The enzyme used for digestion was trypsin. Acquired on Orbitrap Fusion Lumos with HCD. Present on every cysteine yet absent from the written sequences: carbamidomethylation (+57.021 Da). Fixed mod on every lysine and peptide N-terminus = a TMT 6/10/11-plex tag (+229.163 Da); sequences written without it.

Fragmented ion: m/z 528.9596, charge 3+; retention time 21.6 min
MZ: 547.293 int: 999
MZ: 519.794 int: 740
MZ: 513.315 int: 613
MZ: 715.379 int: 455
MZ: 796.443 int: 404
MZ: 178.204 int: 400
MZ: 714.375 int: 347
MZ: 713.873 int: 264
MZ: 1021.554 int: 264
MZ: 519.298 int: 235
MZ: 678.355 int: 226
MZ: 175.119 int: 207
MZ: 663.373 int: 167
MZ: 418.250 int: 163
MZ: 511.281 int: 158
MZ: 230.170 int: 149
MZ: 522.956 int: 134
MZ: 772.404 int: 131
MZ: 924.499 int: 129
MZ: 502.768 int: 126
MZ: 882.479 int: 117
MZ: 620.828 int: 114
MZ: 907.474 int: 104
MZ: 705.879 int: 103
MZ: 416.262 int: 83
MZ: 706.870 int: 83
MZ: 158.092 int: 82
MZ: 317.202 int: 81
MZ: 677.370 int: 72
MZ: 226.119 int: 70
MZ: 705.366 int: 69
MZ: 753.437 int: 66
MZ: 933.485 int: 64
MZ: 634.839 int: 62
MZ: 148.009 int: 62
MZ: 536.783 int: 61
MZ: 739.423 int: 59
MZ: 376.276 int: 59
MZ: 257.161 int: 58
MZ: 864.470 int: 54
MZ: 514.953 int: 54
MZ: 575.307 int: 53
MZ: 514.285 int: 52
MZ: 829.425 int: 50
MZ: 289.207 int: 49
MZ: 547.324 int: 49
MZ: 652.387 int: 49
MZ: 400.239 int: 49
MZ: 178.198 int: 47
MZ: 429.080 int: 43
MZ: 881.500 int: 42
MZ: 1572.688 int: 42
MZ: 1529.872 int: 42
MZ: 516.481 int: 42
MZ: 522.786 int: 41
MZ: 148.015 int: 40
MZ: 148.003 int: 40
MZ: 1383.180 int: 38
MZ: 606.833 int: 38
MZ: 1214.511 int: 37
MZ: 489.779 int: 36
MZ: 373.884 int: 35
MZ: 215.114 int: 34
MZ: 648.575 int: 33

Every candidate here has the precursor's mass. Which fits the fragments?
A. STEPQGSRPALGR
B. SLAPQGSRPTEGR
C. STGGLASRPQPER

Selected: A, STEPQGSRPALGR.

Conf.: high
Identified fragments: y1-NH3+ at 158.09; y1+ at 175.12; y2-NH3+ at 215.11; int PQ at 226.12; intact tag at 230.17; y5++ at 257.16; a1+ at 289.21; b1+ at 317.20; b2-H2O+ at 400.24; y4+ at 416.26; b2+ at 418.25; y10-NH3++ at 511.28; y5+ at 513.32; a3+ at 519.30; y10++ at 519.79; prec-H2O+++ at 522.96; b8++ at 536.78; b3+ at 547.29; y11-H2O++ at 575.31; b10++ at 620.83; y12++ at 634.84; y6-NH3+ at 652.39; b11++ at 677.37; b12++ at 705.88; y7-NH3+ at 739.42; b5+ at 772.40; y8-NH3+ at 796.44; b6+ at 829.43; y9-NH3+ at 924.50; y10-NH3+ at 1021.55